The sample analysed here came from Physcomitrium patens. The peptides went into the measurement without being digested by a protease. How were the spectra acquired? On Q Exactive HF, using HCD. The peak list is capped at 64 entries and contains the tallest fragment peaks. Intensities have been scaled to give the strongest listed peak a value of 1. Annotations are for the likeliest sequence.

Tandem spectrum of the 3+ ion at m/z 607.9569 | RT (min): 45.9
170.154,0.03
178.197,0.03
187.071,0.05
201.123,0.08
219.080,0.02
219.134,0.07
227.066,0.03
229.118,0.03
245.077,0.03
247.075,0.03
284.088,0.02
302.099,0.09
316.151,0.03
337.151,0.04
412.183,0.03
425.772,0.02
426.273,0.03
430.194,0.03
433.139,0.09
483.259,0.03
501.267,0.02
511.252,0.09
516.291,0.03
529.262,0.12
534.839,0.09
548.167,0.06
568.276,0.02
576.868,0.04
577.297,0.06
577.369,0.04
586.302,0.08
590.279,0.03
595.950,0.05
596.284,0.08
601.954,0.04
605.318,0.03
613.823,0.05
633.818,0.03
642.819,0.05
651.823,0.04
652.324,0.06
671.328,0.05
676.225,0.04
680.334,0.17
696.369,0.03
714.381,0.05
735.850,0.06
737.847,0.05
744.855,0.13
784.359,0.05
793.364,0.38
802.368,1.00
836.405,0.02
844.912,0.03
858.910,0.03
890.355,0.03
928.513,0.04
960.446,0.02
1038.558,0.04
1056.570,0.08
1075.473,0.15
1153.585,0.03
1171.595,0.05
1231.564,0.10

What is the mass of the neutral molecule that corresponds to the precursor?
(m/z − 1.00728) × 3 = 1820.849 Da.

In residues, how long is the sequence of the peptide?
Peptide length = 17 residues.

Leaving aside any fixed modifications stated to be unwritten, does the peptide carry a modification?
Modifications to report: none.

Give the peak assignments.
219.134: y2 +LS
245.077: b2 +ED
430.194: b4 +KG
529.262: b5 +V
714.381: b7 +GK
928.513: b9 +TL
1056.570: b10 +Q
1171.595: b11 +D
586.302: b11 2+
651.823: b12 2+ +M
680.334: b13 2+ +G
744.855: b14 2+ +E
802.368: b15 2+ +D
858.910: b16 2+ +L
201.123: y2-H2O
316.151: y3-H2O
227.066: b2-H2O
412.183: b4-H2O
511.252: b5-H2O
568.276: b6-H2O
696.369: b7-H2O
1038.558: b10-H2O
1153.585: b11-H2O
577.297: b11-H2O 2+
642.819: b12-H2O 2+
671.328: b13-H2O 2+
735.850: b14-H2O 2+
793.364: b15-H2O 2+
501.267: a5
601.954: prec-H2O 3+
187.071: internal-GE
219.080: internal-DM-CO
229.118: internal-DL
247.075: internal-DM
284.088: internal-GED-H2O
302.099: internal-GED
433.139: internal-DMGE
652.324: b12 2+ isotope

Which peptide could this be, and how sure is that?
EDKGVGKTLQDMGEDLS
Confidence: almost certain
Other candidates: n/a